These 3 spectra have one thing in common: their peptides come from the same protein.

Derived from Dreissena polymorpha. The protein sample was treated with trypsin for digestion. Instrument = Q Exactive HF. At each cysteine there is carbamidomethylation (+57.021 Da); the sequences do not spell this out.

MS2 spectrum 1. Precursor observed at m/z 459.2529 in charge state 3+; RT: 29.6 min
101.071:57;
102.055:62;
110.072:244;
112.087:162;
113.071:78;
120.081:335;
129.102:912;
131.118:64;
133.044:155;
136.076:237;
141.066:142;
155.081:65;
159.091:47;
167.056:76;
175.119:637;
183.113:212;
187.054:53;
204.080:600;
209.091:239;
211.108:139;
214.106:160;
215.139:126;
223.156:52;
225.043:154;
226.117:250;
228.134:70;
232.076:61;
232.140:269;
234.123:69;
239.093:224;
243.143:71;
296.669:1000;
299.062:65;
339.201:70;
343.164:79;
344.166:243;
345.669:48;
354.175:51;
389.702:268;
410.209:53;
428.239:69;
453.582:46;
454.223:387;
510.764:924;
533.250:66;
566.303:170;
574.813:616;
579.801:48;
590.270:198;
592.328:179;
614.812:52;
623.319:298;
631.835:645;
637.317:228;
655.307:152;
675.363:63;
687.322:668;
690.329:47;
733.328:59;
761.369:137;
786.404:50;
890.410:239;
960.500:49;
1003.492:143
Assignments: Imm-E 102.055 | Imm-R-NH3 112.087 | Imm-F 120.081 | y1 175.119 | b2-NH3 211.108 | b2 228.134 | internal NK 243.143 | y4 2+ 296.669 | b3-NH3 339.201 | y5-NH3 2+ 345.669 | y6 2+ 389.702 | y3-NH3 428.239 | parent-NH3 3+ 453.582 | y7 2+ 454.223 | y8 2+ 510.764 | internal DFNR 533.250 | y9-NH3 2+ 566.303 | y9 2+ 574.813 | y4 592.328 | y10-NH3 2+ 623.319 | y10 2+ 631.835 | y5-NH3 690.329 | y6-NH3 761.369 | y7-NH3 890.410 | y8-NH3 1003.492
Candidate: INKLEADFNRR, high

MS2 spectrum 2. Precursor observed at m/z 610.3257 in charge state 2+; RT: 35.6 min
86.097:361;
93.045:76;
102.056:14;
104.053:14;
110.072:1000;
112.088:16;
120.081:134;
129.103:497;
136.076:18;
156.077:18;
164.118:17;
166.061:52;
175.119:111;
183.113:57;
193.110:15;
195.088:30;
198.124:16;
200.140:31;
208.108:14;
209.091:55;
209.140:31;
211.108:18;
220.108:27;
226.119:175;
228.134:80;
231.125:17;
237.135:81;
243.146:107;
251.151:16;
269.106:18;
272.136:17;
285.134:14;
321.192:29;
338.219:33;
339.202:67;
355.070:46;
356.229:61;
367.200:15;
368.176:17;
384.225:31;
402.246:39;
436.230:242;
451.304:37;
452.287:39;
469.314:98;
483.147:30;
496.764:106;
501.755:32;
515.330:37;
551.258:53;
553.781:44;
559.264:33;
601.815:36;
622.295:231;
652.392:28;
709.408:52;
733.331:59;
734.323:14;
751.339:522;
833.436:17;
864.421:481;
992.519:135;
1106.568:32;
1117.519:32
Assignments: Imm-L/I 86.097 | Imm-E 102.056 | Imm-R-NH3 112.088 | Imm-F 120.081 | y1 175.119 | a2 200.140 | b2-NH3 211.108 | b2 228.134 | internal NK 243.146 | y2-NH3 272.136 | b3-H2O 338.219 | b3-NH3 339.202 | b3 356.229 | y3 436.230 | b4-H2O 451.304 | b4-NH3 452.287 | b4 469.314 | y8 2+ 496.764 | y4 551.258 | y9 2+ 553.781 | parent-NH3 2+ 601.815 | y5 622.295 | y6-H2O 733.331 | y6 751.339 | y7 864.421 | y8 992.519 | y9 1106.568
Candidate: INKLEADFNR, high

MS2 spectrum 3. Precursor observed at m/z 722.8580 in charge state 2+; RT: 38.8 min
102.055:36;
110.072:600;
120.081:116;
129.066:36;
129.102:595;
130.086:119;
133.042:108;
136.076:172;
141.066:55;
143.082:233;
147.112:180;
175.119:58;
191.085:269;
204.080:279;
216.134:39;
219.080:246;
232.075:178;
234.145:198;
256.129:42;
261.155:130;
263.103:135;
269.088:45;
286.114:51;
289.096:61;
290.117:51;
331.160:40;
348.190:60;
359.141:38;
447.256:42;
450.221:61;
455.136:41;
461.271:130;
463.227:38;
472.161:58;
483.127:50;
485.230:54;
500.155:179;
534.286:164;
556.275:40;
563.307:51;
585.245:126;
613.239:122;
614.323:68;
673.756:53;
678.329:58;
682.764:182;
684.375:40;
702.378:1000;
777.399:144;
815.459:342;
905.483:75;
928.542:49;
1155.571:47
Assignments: Imm-E 102.055 | y1-H2O 129.102 | y1-NH3 130.086 | Imm-Y 136.076 | y1 147.112 | a2 191.085 | y2-H2O 216.134 | b2 219.080 | y2 234.145 | b3 290.117 | b4-H2O 359.141 | y4 450.221 | y5 563.307 | y6 678.329 | y7 777.399 | y8 905.483
Candidate: SMASYKVDISESK, fairly high

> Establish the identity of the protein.
C-type lectin domain-containing protein (DPMN_100975, A0A9D4LGP6).

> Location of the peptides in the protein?
SMASYKVDISESK (206-218), INKLEADFNR (306-315), INKLEADFNRR (306-316).

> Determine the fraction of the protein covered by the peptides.
Of 485 residues, they cover 24 (5%).